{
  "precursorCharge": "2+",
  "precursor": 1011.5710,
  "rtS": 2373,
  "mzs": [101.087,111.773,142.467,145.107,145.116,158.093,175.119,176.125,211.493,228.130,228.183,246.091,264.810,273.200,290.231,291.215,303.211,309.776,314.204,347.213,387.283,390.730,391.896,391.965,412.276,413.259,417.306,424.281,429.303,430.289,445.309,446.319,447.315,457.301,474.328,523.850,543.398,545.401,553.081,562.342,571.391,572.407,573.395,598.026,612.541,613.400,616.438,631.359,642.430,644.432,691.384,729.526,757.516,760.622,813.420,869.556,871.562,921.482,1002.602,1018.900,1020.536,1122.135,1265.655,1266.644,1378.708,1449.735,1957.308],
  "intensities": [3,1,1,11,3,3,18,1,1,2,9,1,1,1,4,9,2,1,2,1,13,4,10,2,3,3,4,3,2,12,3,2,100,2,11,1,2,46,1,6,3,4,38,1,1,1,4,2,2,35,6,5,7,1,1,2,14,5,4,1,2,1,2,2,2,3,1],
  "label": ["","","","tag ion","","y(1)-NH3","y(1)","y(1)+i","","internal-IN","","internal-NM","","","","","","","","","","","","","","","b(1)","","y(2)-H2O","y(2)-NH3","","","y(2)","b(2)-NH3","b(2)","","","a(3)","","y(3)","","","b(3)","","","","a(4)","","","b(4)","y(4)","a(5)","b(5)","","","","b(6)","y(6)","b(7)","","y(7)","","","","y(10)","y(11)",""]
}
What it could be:
1. [+144.1021]-K[+144.1021]GVAINMVTEEDK[+144.1021]R | confident, 99%
Modifications: an iTRAQ 4-plex tag on the N-terminus, an iTRAQ 4-plex tag on K1 and an iTRAQ 4-plex tag on K13
Formula: C78[13C]9H152N23[15N]3O26S
Bonds covered: 12 of 13
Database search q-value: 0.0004
From protein: Eukaryotic initiation factor 4A-I (EIF4A1, P60842)
Organism: Homo sapiens
Precursor neutral mass: 2021.127 Da
Order taken from the database: T9-E10

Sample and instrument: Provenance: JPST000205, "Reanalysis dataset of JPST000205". Sample organism: Homo sapiens. Quantitative proteomics comparing a metastatic clone of the colorectal cancer cell line HCT116 with its non-metastatic parent clone. Samples were iTRAQ 4-plex labelled (metastatic: 116/117. Conditions of this sample: strain: HCT116; material: cells; health: colorectal cancer; itraq mix: metastatic clone (116, 117) vs non-metastatic parent clone (114, 115). Digestion of the proteins employed trypsin. Source instrument: LTQ Orbitrap Velos.